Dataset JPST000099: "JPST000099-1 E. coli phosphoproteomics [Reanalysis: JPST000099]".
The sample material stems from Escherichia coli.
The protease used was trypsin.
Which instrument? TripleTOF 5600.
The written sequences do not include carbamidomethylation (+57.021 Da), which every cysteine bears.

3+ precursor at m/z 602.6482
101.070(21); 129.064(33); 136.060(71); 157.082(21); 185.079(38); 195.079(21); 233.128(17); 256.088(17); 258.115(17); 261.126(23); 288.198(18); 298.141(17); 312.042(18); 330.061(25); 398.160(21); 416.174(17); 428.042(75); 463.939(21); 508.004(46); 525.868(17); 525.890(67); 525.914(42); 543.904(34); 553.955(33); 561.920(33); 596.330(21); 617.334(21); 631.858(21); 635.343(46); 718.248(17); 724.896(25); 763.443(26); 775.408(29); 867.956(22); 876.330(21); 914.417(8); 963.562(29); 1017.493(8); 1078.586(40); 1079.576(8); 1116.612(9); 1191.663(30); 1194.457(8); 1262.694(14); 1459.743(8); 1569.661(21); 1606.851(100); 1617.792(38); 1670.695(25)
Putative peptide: AGAGTDAAIDSLKPYLDK
Probability: 99%
Next best: nothing close
PTMs: none | Molecular formula: C79H128N20O28 | Explained intensity: 35% | Bonds covered: 11 of 17 | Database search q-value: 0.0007 | Source protein: 6-phosphogluconate dehydrogenase, decarboxylating (gnd, P00350) | Location: 76-93 | Protein's organism: Escherichia coli | Measured neutral mass: 1804.923 Da | Order taken from the database: D6-A7, S11-L12, P14-K18
Marked peaks:
  101.07 a2
  129.06 b2
  596.33 y10^2+
  617.33 y5-18
  631.86 y11^2+
  635.34 y5
  724.90 y13^2+
  763.44 y6
  775.41 y14^2+
  867.96 y17^2+
  963.56 y8
  1078.59 y9
  1191.66 y10
  1262.69 y11
  1606.85 y15